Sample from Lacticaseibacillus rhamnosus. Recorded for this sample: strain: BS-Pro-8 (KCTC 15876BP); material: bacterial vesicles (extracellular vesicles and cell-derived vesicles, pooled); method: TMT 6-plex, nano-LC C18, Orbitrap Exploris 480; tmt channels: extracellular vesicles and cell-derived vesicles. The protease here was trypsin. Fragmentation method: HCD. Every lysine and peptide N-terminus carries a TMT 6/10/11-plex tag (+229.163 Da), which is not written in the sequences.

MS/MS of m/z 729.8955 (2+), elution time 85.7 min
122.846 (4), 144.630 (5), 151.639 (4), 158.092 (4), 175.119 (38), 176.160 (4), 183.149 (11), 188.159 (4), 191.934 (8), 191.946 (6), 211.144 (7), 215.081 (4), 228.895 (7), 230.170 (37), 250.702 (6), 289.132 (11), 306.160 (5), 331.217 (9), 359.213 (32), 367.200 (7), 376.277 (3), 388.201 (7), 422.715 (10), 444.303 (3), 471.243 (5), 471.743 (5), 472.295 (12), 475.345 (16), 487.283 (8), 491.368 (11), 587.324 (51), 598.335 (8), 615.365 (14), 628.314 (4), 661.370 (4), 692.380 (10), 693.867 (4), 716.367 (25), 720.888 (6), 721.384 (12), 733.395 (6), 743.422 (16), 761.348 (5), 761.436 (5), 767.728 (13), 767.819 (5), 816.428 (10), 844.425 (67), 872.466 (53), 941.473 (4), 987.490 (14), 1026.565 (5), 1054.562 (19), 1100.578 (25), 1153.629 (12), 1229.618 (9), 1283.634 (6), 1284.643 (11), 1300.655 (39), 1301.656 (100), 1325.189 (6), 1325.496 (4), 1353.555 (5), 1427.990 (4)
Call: EIDEQPIVMR, near certain, 99%
Calculated mass: 1457.7751 Da
Bond coverage: 9 of 9
Order not fixed by the main ion series: none
Ions assigned:
158.09: y1-NH3
175.12: y1
183.15: internal PI-CO
211.14: internal PI
230.17: intact tag
289.13: y2-NH3
306.16: y2
331.22: a1
359.21: b1
388.20: y3-NH3
444.30: a2
472.30: b2
587.32: b3
598.34: y5-NH3
615.37: y5
716.37: b4
720.89: prec-H2O^2
721.38: prec-NH3^2
743.42: y6
816.43: a5
844.43: b5
872.47: y7
941.47: b6
987.49: y8
1026.57: a7
1054.56: b7
1100.58: y9
1153.63: b8